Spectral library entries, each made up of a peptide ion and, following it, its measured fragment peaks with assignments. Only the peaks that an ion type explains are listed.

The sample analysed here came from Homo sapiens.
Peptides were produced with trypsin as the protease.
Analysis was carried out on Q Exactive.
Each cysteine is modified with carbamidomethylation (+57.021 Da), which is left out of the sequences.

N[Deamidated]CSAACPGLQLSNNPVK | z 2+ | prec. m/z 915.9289
peak 1397.731 / 118 y13
peak 1326.685 / 238 y12
peak 1166.655 / 999 y11
peak 1069.600 / 80 y10
peak 882.476 / 31 y8-17
peak 771.439 / 54 y7
peak 658.354 / 28 y6
peak 583.829 / 22 y11^2
peak 505.172 / 38 b5
peak 434.133 / 15 b4
peak 416.123 / 30 b4-18
peak 345.086 / 19 b3-18
peak 343.235 / 13 y3
peak 276.065 / 13 b2
Match probability: 0.99

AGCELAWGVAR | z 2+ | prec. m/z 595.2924
peak 901.489 / 807 y8
peak 772.446 / 879 y7
peak 659.362 / 999 y6
peak 588.326 / 617 y5
peak 571.301 / 38 y5-17
peak 418.139 / 34 b4
peak 403.163 / 51 int CEL
peak 402.246 / 207 y4
peak 385.217 / 17 y4-17
peak 347.102 / 30 int GCE
peak 345.224 / 17 y3
peak 290.079 / 44 int CE
peak 262.085 / 11 int CE-28
peak 246.157 / 27 y2
peak 218.059 / 16 int GC
peak 175.119 / 23 y1
peak 133.043 / 31 C(cam) immonium
Match probability: 0.99